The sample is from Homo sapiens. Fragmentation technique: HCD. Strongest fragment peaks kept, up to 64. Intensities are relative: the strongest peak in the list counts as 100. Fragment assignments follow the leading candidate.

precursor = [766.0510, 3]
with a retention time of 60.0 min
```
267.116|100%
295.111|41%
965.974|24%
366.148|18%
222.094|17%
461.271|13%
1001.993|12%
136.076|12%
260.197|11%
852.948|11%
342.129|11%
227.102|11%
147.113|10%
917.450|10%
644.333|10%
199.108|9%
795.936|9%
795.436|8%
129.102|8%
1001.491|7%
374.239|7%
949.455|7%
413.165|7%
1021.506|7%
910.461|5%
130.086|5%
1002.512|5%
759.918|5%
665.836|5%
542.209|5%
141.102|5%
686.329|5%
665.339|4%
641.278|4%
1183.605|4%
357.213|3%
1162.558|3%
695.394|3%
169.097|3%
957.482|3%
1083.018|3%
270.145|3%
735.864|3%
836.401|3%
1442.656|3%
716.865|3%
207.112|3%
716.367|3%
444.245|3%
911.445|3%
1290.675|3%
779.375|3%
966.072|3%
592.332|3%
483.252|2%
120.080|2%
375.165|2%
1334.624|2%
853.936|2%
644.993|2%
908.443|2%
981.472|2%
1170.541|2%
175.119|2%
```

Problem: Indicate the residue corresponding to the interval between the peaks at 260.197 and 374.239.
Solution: A difference of 114.042 is observed; it matches asparagine (N), residue mass 114.043.

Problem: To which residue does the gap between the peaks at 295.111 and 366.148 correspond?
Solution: A residue mass of 71.037, that of alanine (A), matches the observed gap of 71.037.

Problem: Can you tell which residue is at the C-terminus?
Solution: K (lysine).

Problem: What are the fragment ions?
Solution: y1 = 147.113 | y2 = 260.197 | y3 = 374.239 | y4 = 461.271 | y12^2+ = 695.394 | y13^2+ = 759.918 | y14^2+ = 795.436 | y15^2+ = 852.948 | y17^3+ = 644.333 | b2 = 295.111 | b3 = 366.148 | y1-18 = 129.102 | y1-17 = 130.086 | y3-17 = 357.213 | y4-17 = 444.245 | y17-17^2+ = 957.482 | a2 = 267.116 | AP-28 internal = 141.102 | AP internal = 169.097 | PE-28 internal = 199.108 | PE internal = 227.102 | PED internal = 342.129 | APED internal = 413.165 | PEDAE internal = 542.209 | PEDAEV internal = 641.278 | Y immonium = 136.076 | y14^2+ isotope = 795.936

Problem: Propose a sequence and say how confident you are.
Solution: MYAPEDAEVLRPYSNVSNLK
Match probability: 99%
Could also be: none close